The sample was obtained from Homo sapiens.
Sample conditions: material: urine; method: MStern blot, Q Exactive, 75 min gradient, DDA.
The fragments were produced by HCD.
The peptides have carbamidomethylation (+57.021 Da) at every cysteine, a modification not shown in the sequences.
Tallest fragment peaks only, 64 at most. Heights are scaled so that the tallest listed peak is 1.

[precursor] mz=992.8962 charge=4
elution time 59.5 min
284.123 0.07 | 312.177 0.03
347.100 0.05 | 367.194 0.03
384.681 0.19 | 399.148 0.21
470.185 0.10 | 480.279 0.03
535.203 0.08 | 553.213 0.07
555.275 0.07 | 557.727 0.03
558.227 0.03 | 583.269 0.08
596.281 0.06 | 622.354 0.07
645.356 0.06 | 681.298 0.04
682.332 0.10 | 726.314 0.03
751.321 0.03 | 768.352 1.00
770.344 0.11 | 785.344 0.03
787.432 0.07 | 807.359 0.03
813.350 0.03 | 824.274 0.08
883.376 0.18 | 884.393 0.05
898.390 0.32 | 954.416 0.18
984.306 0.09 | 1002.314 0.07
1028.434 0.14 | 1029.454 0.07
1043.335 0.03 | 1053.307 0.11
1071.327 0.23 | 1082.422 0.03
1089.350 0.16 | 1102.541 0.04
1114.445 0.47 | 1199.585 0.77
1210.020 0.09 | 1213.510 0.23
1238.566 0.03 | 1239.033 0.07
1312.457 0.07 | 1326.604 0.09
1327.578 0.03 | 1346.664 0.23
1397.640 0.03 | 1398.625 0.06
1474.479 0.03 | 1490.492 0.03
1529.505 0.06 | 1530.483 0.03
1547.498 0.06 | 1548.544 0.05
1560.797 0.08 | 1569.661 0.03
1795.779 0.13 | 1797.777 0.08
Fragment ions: 284.123 (int. PEG), 312.177 (y(2)+), 347.100 (int. CAD), 384.681 (y(6)++), 399.148 (int. PEGD), 470.185 (int. PEGDA), 557.727 (y(9)++), 558.227 (y(9)++ isotope), 583.269 (int. PEGDAL), 751.321 (y(6)-NH3+), 768.352 (y(6)+), 785.344 (y(14)++), 883.376 (y(7)+), 898.390 (y(16)++), 954.416 (y(8)+), 1114.445 (y(9)+), 1210.020 (y(22)-H2O++), 1213.510 (y(10)+), 1239.033 (y(23)-NH3++), 1326.604 (y(11)+), 1397.640 (y(12)+), 1795.779 (y(16)+)
Possible peptides: {"[Acetyl]-DGWHCECSPGSCGPGLDCVPEGDALVCADPCQAHR": "90%"}
Precursor mass error: +0.5 ppm
Share of listed intensity explained: 50%
Cleavages seen: 10 of 34
Protein match: Uromodulin (UMOD, P07911)
Protein positions: 144-178
Protein's organism: Homo sapiens
Order not shown by the fragments: D1-V19, P20-E21, G22-D23, P30-A33, H34-R35